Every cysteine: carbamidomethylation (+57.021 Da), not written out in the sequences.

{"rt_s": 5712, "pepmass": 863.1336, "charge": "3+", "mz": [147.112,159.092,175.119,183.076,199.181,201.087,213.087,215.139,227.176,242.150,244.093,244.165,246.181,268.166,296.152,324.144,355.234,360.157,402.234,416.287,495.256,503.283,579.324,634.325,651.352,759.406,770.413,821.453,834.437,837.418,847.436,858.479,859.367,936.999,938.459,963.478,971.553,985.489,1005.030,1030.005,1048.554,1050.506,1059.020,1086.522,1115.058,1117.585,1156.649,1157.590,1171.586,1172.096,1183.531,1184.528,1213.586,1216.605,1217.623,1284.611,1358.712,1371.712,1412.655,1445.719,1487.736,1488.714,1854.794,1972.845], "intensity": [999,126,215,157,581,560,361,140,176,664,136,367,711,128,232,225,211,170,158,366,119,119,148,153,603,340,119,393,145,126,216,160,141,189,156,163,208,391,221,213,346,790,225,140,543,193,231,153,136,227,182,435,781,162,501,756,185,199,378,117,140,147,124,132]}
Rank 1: ILQHSHGIEEERQDLTTALGLVK (0.90)
Modifications: none
Calculated monoisotopic mass: 2586.3766 Da
Share of listed intensity explained: 33%
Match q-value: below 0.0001
Protein's organism: Homo sapiens
Neutral mass: 2586.379 Da
Order taken from the database: H6-A18
Fragment ions: 147.112 -> y1, 199.181 -> a2, 227.176 -> b2, 242.150 -> internal ALG, 246.181 -> y2, 355.234 -> b3, 416.287 -> y4, 579.324 -> b5, 985.489 -> b17-H2O^2, 1005.030 -> y18^2, 1030.005 -> b18^2, 1048.554 -> y19^2, 1115.058 -> b20^2, 1171.586 -> b21^2, 1172.096 -> y21-H2O^2

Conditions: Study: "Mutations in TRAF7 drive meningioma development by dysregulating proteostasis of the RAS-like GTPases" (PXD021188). Derived from Homo sapiens. Tryptic digests of meningeal cells; about 3 µg peptides on an Ultimate 3000 RSLCnano with in-house C18 column and 140 min gradient, coupled to a Q Exactive HF; data-dependent top-16 acquisition, positive mode, HCD. Conditions of this sample: material: primary meningeal cells; extract: tryptic digest, total proteome. Proteolysis was carried out with trypsin. Acquisition instrument: Q Exactive HF.